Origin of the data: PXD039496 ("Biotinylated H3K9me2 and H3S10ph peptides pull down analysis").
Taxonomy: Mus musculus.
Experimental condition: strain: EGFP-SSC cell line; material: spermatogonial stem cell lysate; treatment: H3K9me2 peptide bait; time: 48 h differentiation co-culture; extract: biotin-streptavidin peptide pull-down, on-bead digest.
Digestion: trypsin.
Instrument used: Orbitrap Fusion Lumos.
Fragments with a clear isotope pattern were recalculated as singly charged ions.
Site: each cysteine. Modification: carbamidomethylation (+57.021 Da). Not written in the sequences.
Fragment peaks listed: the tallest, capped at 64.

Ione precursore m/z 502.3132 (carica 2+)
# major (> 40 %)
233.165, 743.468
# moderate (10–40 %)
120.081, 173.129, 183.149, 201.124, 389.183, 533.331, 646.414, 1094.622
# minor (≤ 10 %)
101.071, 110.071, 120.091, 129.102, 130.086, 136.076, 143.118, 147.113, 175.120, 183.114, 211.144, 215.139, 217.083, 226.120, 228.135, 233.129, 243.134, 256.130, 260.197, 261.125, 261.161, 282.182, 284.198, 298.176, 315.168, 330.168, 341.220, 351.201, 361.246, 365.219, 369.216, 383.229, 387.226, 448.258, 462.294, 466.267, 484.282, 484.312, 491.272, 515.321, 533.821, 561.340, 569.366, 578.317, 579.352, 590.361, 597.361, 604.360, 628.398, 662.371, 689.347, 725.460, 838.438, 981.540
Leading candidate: FLPLATTLK (firm)
Modifications: none
Formula: C49H82N10O12
Monoisotopic mass: 1002.6114 Da
Mass error: +0.5 ppm
Explained intensity: 67%
Cleavages seen: 7 of 8
Measured neutral mass: 1002.612 Da
Specificity: one end was not made by the enzyme
Peaks accounted for: [(743.47, "y7"), (233.17, "a2"), (120.08, "imm F"), (533.33, "y5"), (646.41, "y6"), (183.15, "int(LP-CO)"), (211.14, "int(LP)"), (147.11, "y1"), (260.20, "y2"), (129.10, "y1-H2O"), (462.29, "y4"), (261.16, "b2"), (282.18, "int(PLA)"), (361.25, "y3"), (597.36, "int(PLATTL)"), (383.23, "int(PLAT)"), (130.09, "y1-NH3"), (215.14, "int(TL)"), (725.46, "y7-H2O"), (515.32, "y5-H2O"), (387.23, "int(LATT)"), (628.40, "y6-H2O")]